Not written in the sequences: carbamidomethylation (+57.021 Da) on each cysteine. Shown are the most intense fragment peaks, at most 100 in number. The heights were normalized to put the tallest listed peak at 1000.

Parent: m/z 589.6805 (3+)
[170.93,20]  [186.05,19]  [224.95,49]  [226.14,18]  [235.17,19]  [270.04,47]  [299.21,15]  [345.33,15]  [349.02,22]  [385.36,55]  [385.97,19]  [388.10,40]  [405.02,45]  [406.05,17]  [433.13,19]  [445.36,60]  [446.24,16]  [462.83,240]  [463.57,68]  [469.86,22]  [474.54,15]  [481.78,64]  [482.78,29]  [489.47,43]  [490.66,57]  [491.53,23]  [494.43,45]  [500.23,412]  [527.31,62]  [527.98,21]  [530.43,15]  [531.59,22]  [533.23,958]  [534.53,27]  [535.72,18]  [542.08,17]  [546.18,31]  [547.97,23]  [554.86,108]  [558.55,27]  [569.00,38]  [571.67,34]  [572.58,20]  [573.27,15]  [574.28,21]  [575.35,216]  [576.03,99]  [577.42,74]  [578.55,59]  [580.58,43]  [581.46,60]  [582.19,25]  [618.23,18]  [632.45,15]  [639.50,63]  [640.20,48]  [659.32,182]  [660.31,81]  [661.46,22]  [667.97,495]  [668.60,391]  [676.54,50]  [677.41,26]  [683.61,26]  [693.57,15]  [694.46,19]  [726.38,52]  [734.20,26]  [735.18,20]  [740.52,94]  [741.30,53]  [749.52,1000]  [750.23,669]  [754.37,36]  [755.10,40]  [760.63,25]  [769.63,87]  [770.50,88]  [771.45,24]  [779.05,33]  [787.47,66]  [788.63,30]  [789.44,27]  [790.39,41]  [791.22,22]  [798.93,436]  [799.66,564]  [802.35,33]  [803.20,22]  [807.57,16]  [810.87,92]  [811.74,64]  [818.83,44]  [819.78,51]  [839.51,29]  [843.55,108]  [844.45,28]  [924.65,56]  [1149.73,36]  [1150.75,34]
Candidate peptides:
1. GIVYGKPKHQGITQLK [0.99]
Modified residues: none | Elemental formula: C81H135N23O21 | Theoretical neutral mass: 1766.0203 Da | Mass error: -0.3 ppm | Explained intensity: 55%
Fragment ions: y6 659.32, y7 787.47, y8 924.65, y8^2 462.83, y10 1149.73, y10^2 575.35, y11^2 639.50, y12^2 667.97, y13^2 749.52, y13^3 500.23, y14^2 798.93, y14^3 533.23, b3 270.04, b8 843.55, b10^2 554.86, b15^2 810.87, y7-H2O 769.63, y7-NH3 770.50, y13-H2O^2 740.52, y6 13C 660.31, y7-NH3 13C 771.45, y7 13C 788.63, b8 13C 844.45

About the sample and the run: Source species: Oryza sativa. Recorded for this sample: material: undifferentiated cultured cells; extract: tryptic digest. Digestion was done with trypsin. The experiment used LTQ Orbitrap as its mass spectrometer. The fragment scans are low resolution (about ±0.5 m/z).